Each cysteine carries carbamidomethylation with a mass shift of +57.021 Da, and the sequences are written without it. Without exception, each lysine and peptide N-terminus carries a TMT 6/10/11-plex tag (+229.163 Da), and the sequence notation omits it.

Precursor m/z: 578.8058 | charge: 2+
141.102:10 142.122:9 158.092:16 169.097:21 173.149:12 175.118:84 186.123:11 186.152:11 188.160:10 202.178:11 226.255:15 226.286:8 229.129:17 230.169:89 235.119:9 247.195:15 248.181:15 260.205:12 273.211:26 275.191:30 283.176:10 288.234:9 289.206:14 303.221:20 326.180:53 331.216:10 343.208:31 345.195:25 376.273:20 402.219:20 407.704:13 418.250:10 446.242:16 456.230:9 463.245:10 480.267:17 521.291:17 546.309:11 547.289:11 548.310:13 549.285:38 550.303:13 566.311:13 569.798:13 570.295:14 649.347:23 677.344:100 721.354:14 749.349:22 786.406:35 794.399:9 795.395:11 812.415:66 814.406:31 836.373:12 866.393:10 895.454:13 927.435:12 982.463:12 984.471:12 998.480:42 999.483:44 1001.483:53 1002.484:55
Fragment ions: b(4) at 677.344, whole tag at 230.169, y(1) at 175.118, y(7) at 812.415, y(3)-NH3 at 326.180, b(3) at 549.285, a(5) at 786.406, b(5) at 814.406, y(3) at 343.208, b(1) at 345.195, a(4) at 649.347, int(PA) at 169.097, b(2) at 402.219, a(3) at 521.291, y(2)-NH3 at 229.129, y(4) at 480.267, y(1)-NH3 at 158.092, precursor-NH3++ at 570.295, precursor-H2O++ at 569.798, b(5)++ at 407.704, y(7)-NH3 at 795.395, int(PA-CO) at 141.102, y(4)-NH3 at 463.245, b(6)++ at 456.230, int(HP) at 235.119
Proposed peptide: DGFQHPAR
Confidence: confident, 99%
Modified residues: only the fixed ones | Chemical formula: C48[13C]4H78N15[15N]O14 | Mass error: -1.5 ppm | Protein: Cell division cycle and apoptosis regulator protein 1 (CCAR1, Q8IX12) | Location: 476-483 | Species: Homo sapiens | Neutral mass: 1155.597 Da | Stretches of unproven order: none

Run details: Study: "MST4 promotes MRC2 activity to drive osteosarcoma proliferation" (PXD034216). Sample: Homo sapiens. Conditions of this sample: strain: SaOS-2; material: osteosarcoma cells; tmt mix: MST4 overexpression and empty vector control, three replicates each. The protein sample was treated with trypsin for digestion. The instrument was Orbitrap Fusion, and the fragmentation method was HCD.